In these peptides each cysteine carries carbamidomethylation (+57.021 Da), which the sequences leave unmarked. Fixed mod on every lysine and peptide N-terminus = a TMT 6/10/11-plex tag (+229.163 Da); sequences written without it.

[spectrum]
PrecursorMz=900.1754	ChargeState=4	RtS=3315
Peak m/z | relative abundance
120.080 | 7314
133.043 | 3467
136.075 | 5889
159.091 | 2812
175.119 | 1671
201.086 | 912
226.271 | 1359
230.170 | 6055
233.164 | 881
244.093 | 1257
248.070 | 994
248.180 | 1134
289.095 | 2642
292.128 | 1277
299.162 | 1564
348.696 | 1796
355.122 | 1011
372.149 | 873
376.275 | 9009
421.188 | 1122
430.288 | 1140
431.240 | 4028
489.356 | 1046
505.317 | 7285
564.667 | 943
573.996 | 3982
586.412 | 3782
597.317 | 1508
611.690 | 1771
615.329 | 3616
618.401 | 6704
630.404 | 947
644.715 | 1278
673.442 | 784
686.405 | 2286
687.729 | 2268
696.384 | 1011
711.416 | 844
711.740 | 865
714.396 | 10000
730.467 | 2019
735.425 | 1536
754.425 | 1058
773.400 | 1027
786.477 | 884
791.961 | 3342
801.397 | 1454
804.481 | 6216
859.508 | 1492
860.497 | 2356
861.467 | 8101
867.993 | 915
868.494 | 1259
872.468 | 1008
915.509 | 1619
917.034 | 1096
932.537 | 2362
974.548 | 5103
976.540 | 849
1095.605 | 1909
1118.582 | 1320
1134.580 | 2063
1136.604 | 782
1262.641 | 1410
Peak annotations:
376.275	y1
505.317	y2
618.401	y3
804.481	y4
932.537	y5
1095.605	y6
431.240	b2
615.329	b4
714.396	b5
861.467	b6
974.548	b7
1134.580	b8
1262.641	b9
786.477	y4-H2O
915.509	y5-NH3
597.317	b4-H2O
696.384	b5-H2O
686.405	a5
201.086	internal AE
244.093	internal DQ
248.070	internal CS
289.095	internal CQ
292.128	internal QY
372.149	internal DQQ
421.188	internal FLC
120.080	immonium F
133.043	immonium C(cam)
136.075	immonium Y
159.091	immonium W
230.170	whole tag
Candidate peptides:
1. SNPSVFLCQCSCYVAEDQQYQWLEK [99%]
Molecular formula: C152[13C]8H239N37[15N]2O49S3; Explained intensity: 68%; Protein's organism: Homo sapiens; Precursor neutral mass: 3596.672 Da; Stretches of unproven order: S1-N2, P3-S4, C10-Q19

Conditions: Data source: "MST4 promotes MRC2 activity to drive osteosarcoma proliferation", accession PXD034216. Organism(s): Homo sapiens. Sample conditions: strain: SaOS-2; material: osteosarcoma cells; tmt mix: MST4 overexpression and empty vector control, three replicates each. The sample was digested using trypsin. These are HCD spectra acquired on Orbitrap Fusion.